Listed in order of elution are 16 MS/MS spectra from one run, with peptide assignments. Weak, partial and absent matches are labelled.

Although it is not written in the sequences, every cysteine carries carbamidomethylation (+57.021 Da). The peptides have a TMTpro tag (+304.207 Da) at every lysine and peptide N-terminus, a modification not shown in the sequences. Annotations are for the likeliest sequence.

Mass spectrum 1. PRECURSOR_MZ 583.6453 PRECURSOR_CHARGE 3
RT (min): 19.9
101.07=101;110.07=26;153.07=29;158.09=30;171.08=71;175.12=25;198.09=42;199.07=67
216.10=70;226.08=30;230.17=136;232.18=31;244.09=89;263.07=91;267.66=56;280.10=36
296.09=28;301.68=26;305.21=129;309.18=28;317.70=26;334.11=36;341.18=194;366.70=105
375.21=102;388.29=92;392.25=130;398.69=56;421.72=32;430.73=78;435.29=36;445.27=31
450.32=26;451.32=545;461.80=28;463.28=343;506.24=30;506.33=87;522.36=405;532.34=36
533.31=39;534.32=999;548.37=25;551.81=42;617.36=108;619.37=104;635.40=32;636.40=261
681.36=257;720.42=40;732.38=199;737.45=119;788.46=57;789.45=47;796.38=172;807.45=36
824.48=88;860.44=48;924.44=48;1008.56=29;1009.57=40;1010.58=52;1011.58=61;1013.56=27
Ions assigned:
- 101.07: Q immonium
- 198.09: internal QS-H2O
- 216.10: internal QS
- 244.09: internal DQ
- 263.07: internal M(ox)D
- 305.21: intact tag
- 334.11: internal AM(ox)D
- 392.25: b1+
- 435.29: a2+
- 445.27: b2-H2O+
- 451.32: y1+
- 463.28: b2+
- 506.33: a3+
- 522.36: y2+
- 534.32: b3+
- 617.36: b4-CH4SO+
- 619.37: y3-NH3+
- 636.40: y3+
- 681.36: b4+
- 720.42: y4-NH3+
- 732.38: b5-CH4SO+
- 737.45: y4+
- 796.38: b5+
- 807.45: y5-NH3+
- 824.48: y5+
- 860.44: b6-CH4SO+
- 924.44: b6+
Candidates, best first:
1. SAAM(ox)DQSTNAK as its M+1 isotope	0.99
Mods: oxidation on M4; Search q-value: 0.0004; Residues whose order the peaks leave open: none

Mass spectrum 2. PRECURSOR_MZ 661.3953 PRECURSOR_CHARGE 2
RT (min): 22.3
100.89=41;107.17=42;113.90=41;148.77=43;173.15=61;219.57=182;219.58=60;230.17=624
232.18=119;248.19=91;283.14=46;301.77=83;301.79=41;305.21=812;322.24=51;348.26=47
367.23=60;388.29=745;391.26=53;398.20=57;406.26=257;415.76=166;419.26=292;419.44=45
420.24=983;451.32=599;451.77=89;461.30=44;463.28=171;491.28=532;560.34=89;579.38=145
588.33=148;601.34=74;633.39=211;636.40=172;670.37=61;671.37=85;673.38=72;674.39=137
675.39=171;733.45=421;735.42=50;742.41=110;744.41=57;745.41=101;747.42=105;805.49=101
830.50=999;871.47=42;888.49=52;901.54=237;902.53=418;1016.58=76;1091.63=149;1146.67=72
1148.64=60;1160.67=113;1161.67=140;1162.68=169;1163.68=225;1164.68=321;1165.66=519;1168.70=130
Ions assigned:
- 283.14: internal PGQ
- 305.21: intact tag
- 367.23: y4++
- 415.76: y5++
- 420.24: b1+
- 451.32: y1+
- 463.28: a2+
- 491.28: b2+
- 560.34: a3+
- 579.38: y2+
- 588.33: b3+
- 636.40: y3+
- 733.45: y4+
- 742.41: b5+
- 830.50: y5+
- 901.54: y6+
Candidates, best first:
1. DAPPGQK as its M+1 isotope	0.99
Mods: only the fixed ones; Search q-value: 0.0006; Source protein: Large ribosomal subunit protein uL2z (RPL8A, P46286); Species: Arabidopsis thaliana; Residues whose order the peaks leave open: none

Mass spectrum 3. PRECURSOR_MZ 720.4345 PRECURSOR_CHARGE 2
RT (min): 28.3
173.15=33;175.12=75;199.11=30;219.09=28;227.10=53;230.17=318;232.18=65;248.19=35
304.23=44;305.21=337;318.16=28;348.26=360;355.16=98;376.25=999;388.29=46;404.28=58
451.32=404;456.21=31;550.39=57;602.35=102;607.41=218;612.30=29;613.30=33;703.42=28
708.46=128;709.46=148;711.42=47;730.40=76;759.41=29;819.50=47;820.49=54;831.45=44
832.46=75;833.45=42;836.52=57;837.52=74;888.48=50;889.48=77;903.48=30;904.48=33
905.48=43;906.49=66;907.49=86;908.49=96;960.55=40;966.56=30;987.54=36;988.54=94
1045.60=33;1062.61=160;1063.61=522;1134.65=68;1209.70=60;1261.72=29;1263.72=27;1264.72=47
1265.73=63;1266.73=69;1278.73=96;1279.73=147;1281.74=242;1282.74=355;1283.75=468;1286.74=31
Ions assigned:
- 305.21: intact tag
- 348.26: a1+
- 355.16: internal PEQ
- 376.25: b1+
- 451.32: y1+
- 456.21: internal PEQT
- 550.39: y2+
- 602.35: b3+
- 607.41: y3+
- 612.30: internal PEQTGV
- 613.30: internal PEQTGV 13C
- 708.46: y4+
- 709.46: y4+ 13C
- 730.40: b4+
- 819.50: y5-NH3+
- 820.49: y5-NH3+ 13C
- 831.45: b5+
- 832.46: b5+ 13C
- 836.52: y5+
- 837.52: y5+ 13C
- 888.48: b6+
- 889.48: b6+ 13C
- 987.54: b7+
- 988.54: b7+ 13C
- 1062.61: y7+
- 1063.61: y7+ 13C
Candidates, best first:
1. APEQTGVK as its M+2 isotope	0.99
Mods: only the fixed ones; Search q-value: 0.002; Residues whose order the peaks leave open: P2-E3

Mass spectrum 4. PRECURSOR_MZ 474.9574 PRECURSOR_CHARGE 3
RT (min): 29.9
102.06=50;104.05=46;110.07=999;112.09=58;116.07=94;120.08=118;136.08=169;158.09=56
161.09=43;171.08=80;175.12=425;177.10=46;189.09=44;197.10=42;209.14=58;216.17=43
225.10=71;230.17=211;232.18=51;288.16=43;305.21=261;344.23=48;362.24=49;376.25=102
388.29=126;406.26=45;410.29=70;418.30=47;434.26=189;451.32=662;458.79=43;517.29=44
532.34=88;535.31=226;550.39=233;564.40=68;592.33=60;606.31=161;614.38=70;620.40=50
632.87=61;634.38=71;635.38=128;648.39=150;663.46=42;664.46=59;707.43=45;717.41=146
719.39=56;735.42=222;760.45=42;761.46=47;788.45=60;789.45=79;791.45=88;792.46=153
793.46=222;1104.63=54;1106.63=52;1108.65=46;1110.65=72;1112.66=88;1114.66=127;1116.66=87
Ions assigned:
- 102.06: E immonium
- 110.07: H immonium
- 305.21: intact tag
- 344.23: y3++
- 406.26: a1+
- 434.26: b1+
- 451.32: y1+
- 517.29: b2-H2O+
- 535.31: b2+
- 550.39: y2+
- 620.40: a3+
- 648.39: b3+
- 707.43: a4+
- 717.41: b4-H2O+
- 735.42: b4+
Candidates, best first:
1. ETLSHVK as its M+1 isotope	0.99
Mods: only the fixed ones; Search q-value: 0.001; Residues whose order the peaks leave open: none

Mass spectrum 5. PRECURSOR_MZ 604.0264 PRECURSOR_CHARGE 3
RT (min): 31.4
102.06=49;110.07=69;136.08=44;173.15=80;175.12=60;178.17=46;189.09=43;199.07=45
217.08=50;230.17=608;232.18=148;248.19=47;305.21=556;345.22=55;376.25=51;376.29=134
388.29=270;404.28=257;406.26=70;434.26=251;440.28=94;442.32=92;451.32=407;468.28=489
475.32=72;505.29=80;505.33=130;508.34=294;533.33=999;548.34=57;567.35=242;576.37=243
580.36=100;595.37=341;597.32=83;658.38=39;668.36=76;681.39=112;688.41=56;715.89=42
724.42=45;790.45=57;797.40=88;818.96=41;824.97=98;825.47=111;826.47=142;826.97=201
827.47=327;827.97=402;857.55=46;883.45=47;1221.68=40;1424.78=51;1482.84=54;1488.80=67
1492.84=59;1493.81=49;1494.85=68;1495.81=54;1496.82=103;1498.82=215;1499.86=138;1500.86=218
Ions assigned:
- 102.06: E immonium
- 136.08: Y immonium
- 305.21: intact tag
- 406.26: a1+
- 434.26: b1+
- 451.32: y1+
- 580.36: y2+
- 597.32: b2+
- 668.36: b3+
- 688.41: y6++
- 797.40: b4+
Candidates, best first:
1. EYAEKEK as its M+1 isotope	0.90
Mods: only the fixed ones; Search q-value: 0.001; Source protein: Large ribosomal subunit protein uL30y (RPL7B, P60040); Species: Arabidopsis thaliana; Residues whose order the peaks leave open: none

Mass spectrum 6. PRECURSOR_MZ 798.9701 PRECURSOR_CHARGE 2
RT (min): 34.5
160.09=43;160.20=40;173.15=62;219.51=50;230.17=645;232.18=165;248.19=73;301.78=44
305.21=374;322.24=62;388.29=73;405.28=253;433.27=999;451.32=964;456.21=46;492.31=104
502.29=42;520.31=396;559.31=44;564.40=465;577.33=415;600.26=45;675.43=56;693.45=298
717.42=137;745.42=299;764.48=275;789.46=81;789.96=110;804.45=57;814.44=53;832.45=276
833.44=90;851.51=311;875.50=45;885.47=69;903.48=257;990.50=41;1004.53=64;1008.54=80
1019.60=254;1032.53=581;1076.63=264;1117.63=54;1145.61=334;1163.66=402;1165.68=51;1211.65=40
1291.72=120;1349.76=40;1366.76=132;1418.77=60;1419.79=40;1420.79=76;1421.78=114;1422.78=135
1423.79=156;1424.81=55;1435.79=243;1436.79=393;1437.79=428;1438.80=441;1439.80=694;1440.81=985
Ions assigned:
- 305.21: intact tag
- 405.28: a1+
- 433.27: b1+
- 451.32: y1+
- 456.21: internal PASAE
- 492.31: a2+
- 502.29: b2-H2O+
- 520.31: b2+
- 559.31: b3-H2O+
- 564.40: y2+
- 577.33: b3+
- 675.43: y3-H2O+
- 693.45: y3+
- 717.42: a5+
- 745.42: b5+
- 764.48: y4+
- 789.46: precursor-H2O++
- 789.96: precursor-NH3++
- 804.45: a6+
- 814.44: b6-H2O+
- 832.45: b6+
- 851.51: y5+
- 875.50: a7+
- 885.47: b7-H2O+
- 903.48: b7+
- 1004.53: a8+
- 1019.60: y7+
- 1032.53: b8+
- 1076.63: y8+
- 1145.61: b9+
- 1163.66: y9+
Candidates, best first:
1. QSGPASAEIK as its M+1 isotope	0.99
Mods: only the fixed ones; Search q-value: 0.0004; Residues whose order the peaks leave open: P4-A5

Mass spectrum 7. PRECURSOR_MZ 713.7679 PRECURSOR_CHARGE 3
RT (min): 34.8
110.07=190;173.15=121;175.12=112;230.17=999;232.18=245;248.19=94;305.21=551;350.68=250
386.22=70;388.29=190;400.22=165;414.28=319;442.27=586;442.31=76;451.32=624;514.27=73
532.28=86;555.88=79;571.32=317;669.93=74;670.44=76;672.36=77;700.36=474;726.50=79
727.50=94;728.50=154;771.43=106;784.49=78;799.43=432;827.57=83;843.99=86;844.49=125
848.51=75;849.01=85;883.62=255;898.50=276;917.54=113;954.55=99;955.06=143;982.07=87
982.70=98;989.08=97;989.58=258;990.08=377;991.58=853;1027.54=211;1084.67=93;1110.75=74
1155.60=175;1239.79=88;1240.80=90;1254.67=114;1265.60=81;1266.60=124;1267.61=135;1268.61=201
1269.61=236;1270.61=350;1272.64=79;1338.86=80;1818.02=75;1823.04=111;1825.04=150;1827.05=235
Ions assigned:
- 110.07: H immonium
- 305.21: intact tag
- 350.68: b3++
- 400.22: b4++
- 414.28: a1+
- 442.27: b1+
- 442.31: y2++
- 451.32: y1+
- 514.27: b6++
- 555.88: y4++
- 571.32: b2+
- 669.93: y6++
- 670.44: y6++ 13C
- 672.36: a3+
- 700.36: b3+
- 771.43: a4+
- 799.43: b4+
- 843.99: b9++
- 844.49: b9++ 13C
- 848.51: y9++
- 849.01: y9++ 13C
- 883.62: y2+
- 898.50: b5+
- 982.70: y3+
- 1027.54: b6+
- 1110.75: y4+
- 1155.60: b7+
- 1239.79: y5+
- 1240.80: y5+ 13C
- 1254.67: b8+
- 1338.86: y6+
Candidates, best first:
1. HEEVVEQVKK as its M+2 isotope	0.99
Mods: only the fixed ones; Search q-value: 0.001; Residues whose order the peaks leave open: none

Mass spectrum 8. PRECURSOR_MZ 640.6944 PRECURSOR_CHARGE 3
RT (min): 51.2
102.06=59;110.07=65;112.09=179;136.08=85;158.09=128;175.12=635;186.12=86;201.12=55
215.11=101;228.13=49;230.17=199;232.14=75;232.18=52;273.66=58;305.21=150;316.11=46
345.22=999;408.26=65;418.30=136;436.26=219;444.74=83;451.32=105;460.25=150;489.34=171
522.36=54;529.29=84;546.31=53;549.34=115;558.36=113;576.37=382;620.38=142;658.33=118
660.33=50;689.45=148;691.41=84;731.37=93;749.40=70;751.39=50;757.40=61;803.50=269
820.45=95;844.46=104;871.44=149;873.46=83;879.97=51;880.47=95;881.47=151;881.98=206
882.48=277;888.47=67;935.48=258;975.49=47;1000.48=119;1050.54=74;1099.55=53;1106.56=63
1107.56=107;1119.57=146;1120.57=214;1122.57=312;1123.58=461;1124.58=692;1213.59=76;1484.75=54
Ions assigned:
- 102.06: E immonium
- 112.09: R-NH3 immonium
- 158.09: y1-NH3+
- 175.12: y1+
- 273.66: y4++
- 305.21: intact tag
- 418.30: b1+
- 444.74: y7++
- 489.34: b2+
- 529.29: y4-NH3+
- 546.31: y4+
- 558.36: b3-H2O+
- 576.37: b3+
- 658.33: y5-NH3+
- 689.45: b4+
- 751.39: y13++
- 757.40: y6-NH3+
- 803.50: b5+
- 871.44: y7-NH3+
- 888.47: y7+
- 1000.48: y8-NH3+
- 1099.55: y9-NH3+
- 1213.59: y10-NH3+
- 1484.75: y13-NH3+
Candidates, best first:
1. LASINVENVETNRR as its M+1 isotope	0.99
Mods: only the fixed ones; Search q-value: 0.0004; Residues whose order the peaks leave open: V6-E7, N8-E10, T11-R13

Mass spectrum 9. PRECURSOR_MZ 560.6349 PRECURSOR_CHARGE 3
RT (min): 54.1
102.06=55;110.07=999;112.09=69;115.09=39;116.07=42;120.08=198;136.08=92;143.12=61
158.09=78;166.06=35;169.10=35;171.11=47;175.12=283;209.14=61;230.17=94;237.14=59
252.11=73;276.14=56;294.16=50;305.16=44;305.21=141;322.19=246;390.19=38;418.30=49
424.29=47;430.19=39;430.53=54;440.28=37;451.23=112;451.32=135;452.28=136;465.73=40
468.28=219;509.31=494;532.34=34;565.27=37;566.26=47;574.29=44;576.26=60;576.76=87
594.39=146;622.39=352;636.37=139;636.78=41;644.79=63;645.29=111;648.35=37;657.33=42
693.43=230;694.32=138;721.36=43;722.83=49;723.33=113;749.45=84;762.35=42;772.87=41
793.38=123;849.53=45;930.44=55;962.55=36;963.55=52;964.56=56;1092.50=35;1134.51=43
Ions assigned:
- 102.06: E immonium
- 110.07: H immonium
- 112.09: R-NH3 immonium
- 120.08: F immonium
- 136.08: Y immonium
- 158.09: y1-NH3+
- 169.10: internal PA
- 175.12: y1+
- 209.14: internal HV-CO
- 237.14: internal HV
- 305.16: y2-NH3+
- 305.21: intact tag
- 322.19: y2+
- 440.28: a1+
- 465.73: y7++
- 468.28: b1+
- 565.27: y4+
- 636.37: b3+
- 694.32: y5+
- 749.45: b4+
- 793.38: y6+
- 930.44: y7+
Candidates, best first:
1. YPALHVEENFR as its M+1 isotope	0.98
Mods: only the fixed ones; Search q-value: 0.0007; Residues whose order the peaks leave open: P2-A3, E8-N9

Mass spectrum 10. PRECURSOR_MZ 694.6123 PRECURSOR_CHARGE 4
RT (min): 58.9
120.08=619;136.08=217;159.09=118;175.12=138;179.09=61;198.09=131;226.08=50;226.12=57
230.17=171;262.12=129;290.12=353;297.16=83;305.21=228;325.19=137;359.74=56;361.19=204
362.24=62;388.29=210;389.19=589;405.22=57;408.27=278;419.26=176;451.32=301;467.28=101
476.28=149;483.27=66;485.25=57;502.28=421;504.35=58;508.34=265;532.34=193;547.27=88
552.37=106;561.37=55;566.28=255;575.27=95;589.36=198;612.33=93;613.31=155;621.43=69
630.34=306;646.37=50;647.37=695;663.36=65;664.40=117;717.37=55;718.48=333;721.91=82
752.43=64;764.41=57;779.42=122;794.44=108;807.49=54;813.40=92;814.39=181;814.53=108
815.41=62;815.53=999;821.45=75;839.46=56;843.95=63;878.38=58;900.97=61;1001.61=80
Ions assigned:
- 136.08: Y immonium
- 159.09: W immonium
- 305.21: intact tag
- 362.24: b1+
- 451.32: y1+
- 476.28: b2+
- 552.37: y2+
- 561.37: a3+
- 589.36: b3+
- 752.43: b4+
- 807.49: y5+
- 821.45: b5-H2O+
- 839.46: b5+
Candidates, best first:
1. GNIYSVNEGNAQNWDGPTTK as its M+2 isotope	0.80

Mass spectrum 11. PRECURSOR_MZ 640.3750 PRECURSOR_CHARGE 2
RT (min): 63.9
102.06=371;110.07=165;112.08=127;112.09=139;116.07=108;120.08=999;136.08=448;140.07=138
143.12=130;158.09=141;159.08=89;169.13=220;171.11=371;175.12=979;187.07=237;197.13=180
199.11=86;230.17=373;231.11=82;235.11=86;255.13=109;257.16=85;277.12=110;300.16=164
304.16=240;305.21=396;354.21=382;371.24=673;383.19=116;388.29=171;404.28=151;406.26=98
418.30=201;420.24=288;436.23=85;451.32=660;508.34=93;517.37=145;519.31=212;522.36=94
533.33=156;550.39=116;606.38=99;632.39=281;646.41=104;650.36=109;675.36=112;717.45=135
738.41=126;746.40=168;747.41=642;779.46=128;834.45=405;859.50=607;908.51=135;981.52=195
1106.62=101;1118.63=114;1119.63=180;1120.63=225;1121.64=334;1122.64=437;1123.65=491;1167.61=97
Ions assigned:
- 102.06: E immonium
- 112.09: R-NH3 immonium
- 120.08: F immonium
- 158.09: y1-NH3+
- 175.12: y1+
- 257.16: y2-NH3+
- 305.21: intact tag
- 354.21: y3-NH3+
- 371.24: y3+
- 420.24: b1+
- 519.31: b2+
- 632.39: b3+
- 779.46: b4+
- 859.50: y7+
- 908.51: b5+
Candidates, best first:
1. DVLFEPVR as its M+1 isotope	0.98
Mods: only the fixed ones; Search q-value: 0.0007; Source protein: Protein SUPPRESSOR OF K(+) TRANSPORT GROWTH DEFECT 1 (SKD1, Q9ZNT0); Species: Arabidopsis thaliana; Residues whose order the peaks leave open: P6-V7

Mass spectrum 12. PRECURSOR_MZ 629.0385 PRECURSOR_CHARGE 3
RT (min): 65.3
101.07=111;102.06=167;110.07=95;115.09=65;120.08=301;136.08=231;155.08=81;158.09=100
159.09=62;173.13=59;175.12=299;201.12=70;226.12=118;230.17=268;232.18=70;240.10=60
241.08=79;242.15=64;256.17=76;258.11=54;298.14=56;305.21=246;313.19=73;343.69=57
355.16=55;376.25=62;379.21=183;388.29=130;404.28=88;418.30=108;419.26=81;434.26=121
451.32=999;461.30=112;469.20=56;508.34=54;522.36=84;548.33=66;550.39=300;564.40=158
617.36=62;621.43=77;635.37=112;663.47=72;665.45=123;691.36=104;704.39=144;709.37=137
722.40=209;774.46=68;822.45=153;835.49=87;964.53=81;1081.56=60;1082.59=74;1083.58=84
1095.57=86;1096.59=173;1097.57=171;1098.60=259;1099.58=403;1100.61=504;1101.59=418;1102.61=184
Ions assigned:
- 101.07: Q immonium
- 102.06: E immonium
- 305.21: intact tag
- 451.32: y1+
- 461.30: b2+
- 548.33: b3+
- 550.39: y2+
- 617.36: b4-H2O+
- 635.37: b4+
- 663.47: y3+
- 704.39: b5-H2O+
- 722.40: b5+
- 835.49: b6+
- 964.53: b7+
Candidates, best first:
1. GVSSSLEEQLVK as its M+1 isotope	0.98
Mods: only the fixed ones; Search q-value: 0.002; Residues whose order the peaks leave open: G1-V2, E8-Q9

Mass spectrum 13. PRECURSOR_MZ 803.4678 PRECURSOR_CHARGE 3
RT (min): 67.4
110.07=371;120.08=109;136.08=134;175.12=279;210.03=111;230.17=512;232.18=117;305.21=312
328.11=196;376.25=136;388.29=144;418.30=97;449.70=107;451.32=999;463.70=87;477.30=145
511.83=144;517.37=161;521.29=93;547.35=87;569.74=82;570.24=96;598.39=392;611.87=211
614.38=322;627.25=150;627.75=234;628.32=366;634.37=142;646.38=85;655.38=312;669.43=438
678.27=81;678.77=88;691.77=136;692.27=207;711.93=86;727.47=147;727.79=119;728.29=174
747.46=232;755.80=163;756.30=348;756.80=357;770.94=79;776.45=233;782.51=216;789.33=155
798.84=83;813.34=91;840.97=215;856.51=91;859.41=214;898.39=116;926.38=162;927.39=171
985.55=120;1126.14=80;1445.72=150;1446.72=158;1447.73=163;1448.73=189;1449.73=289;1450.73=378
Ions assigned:
- 136.08: Y immonium
- 305.21: intact tag
- 451.32: y1+
- 511.83: b4++
- 547.35: b5++
- 611.87: b6++
- 614.38: y2+
- 646.38: b7-H2O++
- 655.38: b7++
- 711.93: b8++
- 727.47: y3+
- 776.45: b9++
- 840.97: b10++
- 856.51: y4+
- 985.55: y5+
Candidates, best first:
1. KGVEAESIEELYK as its M+1 isotope	0.99
Mods: only the fixed ones; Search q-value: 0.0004; Residues whose order the peaks leave open: K1-E4

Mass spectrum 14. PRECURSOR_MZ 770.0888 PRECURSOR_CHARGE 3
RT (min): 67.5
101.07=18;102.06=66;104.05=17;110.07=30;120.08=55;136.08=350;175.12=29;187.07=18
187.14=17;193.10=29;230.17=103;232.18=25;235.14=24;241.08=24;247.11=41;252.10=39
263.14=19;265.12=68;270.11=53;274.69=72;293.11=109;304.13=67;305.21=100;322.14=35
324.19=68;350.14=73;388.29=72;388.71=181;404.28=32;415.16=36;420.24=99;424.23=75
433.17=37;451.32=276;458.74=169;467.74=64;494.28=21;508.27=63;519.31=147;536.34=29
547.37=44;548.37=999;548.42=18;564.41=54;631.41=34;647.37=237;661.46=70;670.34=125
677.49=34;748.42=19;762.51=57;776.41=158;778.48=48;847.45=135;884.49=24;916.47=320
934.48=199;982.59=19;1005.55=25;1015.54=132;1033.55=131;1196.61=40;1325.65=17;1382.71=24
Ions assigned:
- 101.07: Q immonium
- 102.06: E immonium
- 136.08: Y immonium
- 187.07: internal EG
- 235.14: internal VY-CO
- 247.11: internal YT-H2O
- 263.14: internal VY
- 265.12: internal YT
- 274.69: y2++
- 293.11: internal YE
- 304.13: internal GYT-H2O
- 305.21: intact tag
- 322.14: internal GYT
- 350.14: internal YEG
- 420.24: b1+
- 451.32: y1+
- 519.31: b2+
- 548.37: y2+
- 647.37: b3+
- 661.46: y3+
- 748.42: a4+
- 762.51: y4+
- 776.41: b4+
- 847.45: b5+
- 916.47: b6-H2O+
- 934.48: b6+
- 982.59: y6+
- 1005.55: a7+
- 1015.54: b7-H2O+
- 1033.55: b7+
- 1196.61: b8+
- 1325.65: b9+
Candidates, best first:
1. DVQEASVYEGYTLPK as its M+1 isotope	0.99
Mods: only the fixed ones; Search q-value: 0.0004; Residues whose order the peaks leave open: G10-Y11

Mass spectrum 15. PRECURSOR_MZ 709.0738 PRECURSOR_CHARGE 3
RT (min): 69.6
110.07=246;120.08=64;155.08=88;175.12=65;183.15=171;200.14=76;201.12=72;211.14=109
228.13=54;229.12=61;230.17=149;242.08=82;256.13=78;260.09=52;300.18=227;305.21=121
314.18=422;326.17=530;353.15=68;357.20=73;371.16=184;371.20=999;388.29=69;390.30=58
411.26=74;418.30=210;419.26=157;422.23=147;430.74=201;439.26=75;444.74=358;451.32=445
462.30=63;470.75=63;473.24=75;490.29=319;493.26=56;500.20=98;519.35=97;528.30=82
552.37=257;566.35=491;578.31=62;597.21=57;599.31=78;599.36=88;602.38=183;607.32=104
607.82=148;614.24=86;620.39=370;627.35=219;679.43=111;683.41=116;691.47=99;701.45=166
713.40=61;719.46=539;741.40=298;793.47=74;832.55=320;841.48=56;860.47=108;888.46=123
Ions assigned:
- 256.13: internal PGT
- 305.21: intact tag
- 390.30: a1+
- 411.26: internal TVIP
- 418.30: b1+
- 451.32: y1+
- 500.20: internal PGTDE
- 519.35: b2+
- 566.35: y2+
- 602.38: b3-H2O+
- 614.24: internal PGTDEN
- 620.39: b3+
- 679.43: y3+
- 691.47: a4+
- 701.45: b4-H2O+
- 719.46: b4+
- 793.47: y4+
- 832.55: b5+
Candidates, best first:
1. ITTVIPGTDENIDK as its M+1 isotope	0.99
Mods: only the fixed ones; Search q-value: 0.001; Residues whose order the peaks leave open: P6-E10

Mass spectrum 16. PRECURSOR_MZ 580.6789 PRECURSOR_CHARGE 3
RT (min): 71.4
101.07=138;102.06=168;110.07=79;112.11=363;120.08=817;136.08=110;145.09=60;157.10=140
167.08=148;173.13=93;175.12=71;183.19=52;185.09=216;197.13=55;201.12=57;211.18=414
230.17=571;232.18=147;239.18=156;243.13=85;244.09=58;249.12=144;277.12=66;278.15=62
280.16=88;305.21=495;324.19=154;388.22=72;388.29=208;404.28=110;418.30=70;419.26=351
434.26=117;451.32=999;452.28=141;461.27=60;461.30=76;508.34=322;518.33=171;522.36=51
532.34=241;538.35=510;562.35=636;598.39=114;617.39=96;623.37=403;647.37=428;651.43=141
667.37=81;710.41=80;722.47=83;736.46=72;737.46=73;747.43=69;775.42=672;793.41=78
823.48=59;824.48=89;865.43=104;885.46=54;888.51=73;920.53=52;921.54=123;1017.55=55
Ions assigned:
- 101.07: Q immonium
- 102.06: E immonium
- 305.21: intact tag
- 419.26: b1+
- 451.32: y1+
- 532.34: b2+
- 538.35: y2+
- 647.37: b3+
- 651.43: y3+
- 722.47: y4+
- 747.43: a4+
- 775.42: b4+
- 888.51: b5+
- 1017.55: b6+
Candidates, best first:
1. NLDQLEALSK as its M+1 isotope	0.99
Mods: only the fixed ones; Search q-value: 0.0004; Residues whose order the peaks leave open: none

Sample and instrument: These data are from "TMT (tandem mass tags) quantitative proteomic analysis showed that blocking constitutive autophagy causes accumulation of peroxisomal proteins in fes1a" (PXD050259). The sample derives from Arabidopsis thaliana. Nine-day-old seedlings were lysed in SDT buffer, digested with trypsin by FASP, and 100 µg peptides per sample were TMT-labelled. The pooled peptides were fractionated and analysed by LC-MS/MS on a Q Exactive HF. Sample conditions: material: seedlings; medium: MS solid medium. Proteolytic enzyme: trypsin. The mass spectrometer used was Q Exactive HF, with HCD as the fragmentation method.